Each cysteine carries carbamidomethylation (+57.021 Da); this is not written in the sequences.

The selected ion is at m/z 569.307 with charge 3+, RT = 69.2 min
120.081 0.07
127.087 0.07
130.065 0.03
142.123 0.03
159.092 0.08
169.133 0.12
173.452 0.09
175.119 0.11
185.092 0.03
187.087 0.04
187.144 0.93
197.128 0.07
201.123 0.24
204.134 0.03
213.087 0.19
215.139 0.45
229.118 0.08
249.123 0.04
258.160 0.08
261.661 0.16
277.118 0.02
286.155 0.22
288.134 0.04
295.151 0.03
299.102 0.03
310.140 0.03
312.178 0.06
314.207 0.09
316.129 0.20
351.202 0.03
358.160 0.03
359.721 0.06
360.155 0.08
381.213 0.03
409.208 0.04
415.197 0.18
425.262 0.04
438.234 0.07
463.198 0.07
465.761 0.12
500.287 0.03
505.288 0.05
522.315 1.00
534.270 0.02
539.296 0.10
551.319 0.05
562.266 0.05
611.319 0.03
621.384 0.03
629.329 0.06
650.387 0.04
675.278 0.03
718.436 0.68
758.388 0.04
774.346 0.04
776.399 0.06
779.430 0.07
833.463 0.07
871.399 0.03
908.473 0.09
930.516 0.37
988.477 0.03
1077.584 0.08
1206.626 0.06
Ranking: {"TIVWEFPDPVPLHR": "99%"}
Modified residues: none
Bond coverage: 12 of 13
Protein: Formate dehydrogenase, catalytic subunit alpha FdhA (fdhA3, A0AA86AQU3)
Location: 753-766
Protein's organism: Sulfurospirillum multivorans
Fragment matches:
* 120.081 = immonium F
* 159.092 = immonium W
* 175.119 = y1+
* 185.092 = int PD-CO
* 187.144 = a2+
* 197.128 = b2-H2O+
* 213.087 = int PD
* 215.139 = b2+
* 249.123 = int EF-CO
* 258.160 = int VW-CO
* 261.661 = y4++
* 277.118 = int EF
* 286.155 = int VW
* 288.134 = int WE-CO
* 295.151 = y2-NH3+
* 310.140 = int PDP
* 312.178 = y2+
* 314.207 = b3+
* 316.129 = int WE
* 359.721 = y6++
* 360.155 = int FPD
* 409.208 = int PDPV
* 415.197 = int VWE
* 425.262 = y3+
* 463.198 = int WEF
* 465.761 = y8++
* 500.287 = b4+
* 505.288 = y4-NH3+
* 522.315 = y4+
* 539.296 = y9++
* 562.266 = int VWEF
* 611.319 = b5-H2O+
* 621.384 = y5+
* 629.329 = b5+
* 718.436 = y6+
* 758.388 = b6-H2O+
* 776.399 = b6+
* 833.463 = y7+
* 930.516 = y8+
* 988.477 = b8+
* 1077.584 = y9+
* 1206.626 = y10+

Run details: The study covers Sulfurospirillum multivorans and Sulfurospirillum cavolei NBRC 109482. The sample: material: cells; extract: crude extract, short SDS gel cleanup. The digestion used trypsin. Mass spectrometer Orbitrap Fusion, fragmentation HCD.